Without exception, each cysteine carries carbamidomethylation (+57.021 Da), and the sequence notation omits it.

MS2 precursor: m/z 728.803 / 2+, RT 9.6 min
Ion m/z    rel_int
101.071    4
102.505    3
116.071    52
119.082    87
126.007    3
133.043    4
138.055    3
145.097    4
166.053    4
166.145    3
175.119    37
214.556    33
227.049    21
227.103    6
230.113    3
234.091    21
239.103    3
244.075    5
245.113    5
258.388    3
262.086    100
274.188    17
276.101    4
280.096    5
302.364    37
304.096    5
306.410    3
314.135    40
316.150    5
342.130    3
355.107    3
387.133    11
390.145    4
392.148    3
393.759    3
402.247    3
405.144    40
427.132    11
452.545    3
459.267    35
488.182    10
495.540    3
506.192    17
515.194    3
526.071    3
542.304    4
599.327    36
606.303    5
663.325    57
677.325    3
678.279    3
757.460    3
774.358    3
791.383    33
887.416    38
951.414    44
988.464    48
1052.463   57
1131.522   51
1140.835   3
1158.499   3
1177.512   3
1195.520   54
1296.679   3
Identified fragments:
101.071: immonium Q
133.043: immonium C(cam)
175.119: y(1)
227.103: int E[Methyl]T-H2O
234.091: a(2)
244.075: b(2)-H2O
245.113: int E[Methyl]T
262.086: b(2)
274.188: y(2)
276.101: int CE[Methyl]-CO
304.096: int CE[Methyl]
387.133: b(3)-H2O
390.145: int TCQ
402.247: y(3)
405.144: b(3)
459.267: y(4)
488.182: b(4)-H2O
506.192: b(4)
542.304: y(5)-CH4SO
599.327: y(6)-CH4SO
606.303: y(5)
663.325: y(6)
678.279: y(11)(2+)
774.358: y(7)-NH3
791.383: y(7)
887.416: y(8)-CH4SO
951.414: y(8)
988.464: y(9)-CH4SO
1052.463: y(9)
1131.522: y(10)-CH4SO
1177.512: y(10)-H2O
1195.520: y(10)
Suggested sequence: TCE[Methyl]TCQGM[Oxidation]GQVR
Assignment confidence: strong, 90%
PTMs: methylation on E3 and oxidation on M8
Chemical formula: C54H93N19O22S3
Bonds covered: 11 of 11
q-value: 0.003
Source protein: Chaperone protein DnaJ (dnaJ, P50025)
Residues: 164-175
Observed mass: 1455.591 Da

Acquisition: Species of origin: Legionella pneumophila. Proteolytic enzyme: trypsin. Instrument and fragmentation method: Q Exactive, HCD.